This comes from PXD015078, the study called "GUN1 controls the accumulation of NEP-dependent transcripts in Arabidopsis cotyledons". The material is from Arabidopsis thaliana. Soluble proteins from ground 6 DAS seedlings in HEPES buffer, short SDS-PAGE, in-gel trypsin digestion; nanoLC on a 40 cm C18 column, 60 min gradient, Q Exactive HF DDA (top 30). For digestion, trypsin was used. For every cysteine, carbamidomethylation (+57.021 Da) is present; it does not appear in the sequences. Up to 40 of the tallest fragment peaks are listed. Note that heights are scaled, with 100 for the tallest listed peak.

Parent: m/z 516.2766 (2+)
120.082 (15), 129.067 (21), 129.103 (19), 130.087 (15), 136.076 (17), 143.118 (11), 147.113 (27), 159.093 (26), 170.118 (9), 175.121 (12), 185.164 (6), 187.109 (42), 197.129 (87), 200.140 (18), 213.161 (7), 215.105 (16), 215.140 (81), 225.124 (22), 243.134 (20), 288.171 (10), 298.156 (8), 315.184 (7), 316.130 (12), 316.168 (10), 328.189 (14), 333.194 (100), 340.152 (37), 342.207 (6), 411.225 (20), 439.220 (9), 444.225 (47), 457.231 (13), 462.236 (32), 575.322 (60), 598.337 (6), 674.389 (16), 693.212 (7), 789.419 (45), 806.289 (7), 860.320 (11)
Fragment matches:
  147.113 y1
  333.194 y2
  462.236 y3
  575.322 y4
  674.389 y5
  789.419 y6
  243.134 b2
  457.231 b4
  129.103 y1-H2O
  130.087 y1-NH3
  315.184 y2-H2O
  316.168 y2-NH3
  444.225 y3-H2O
  225.124 b2-H2O
  340.152 b3-H2O
  439.220 b4-H2O
  215.140 a2
  185.164 internal VI-CO
  187.109 internal DV-CO
  213.161 internal VI
  215.105 internal DV
  316.130 internal EW
  328.189 internal IDV
  159.093 imm W
First choice: EIDVIEWK, probability 99%
Elemental formula: C48H74N10O15
Backbone bonds with an ion: 6 of 7
Measured neutral mass: 1030.539 Da
Residues the ladder does not order: E1-I2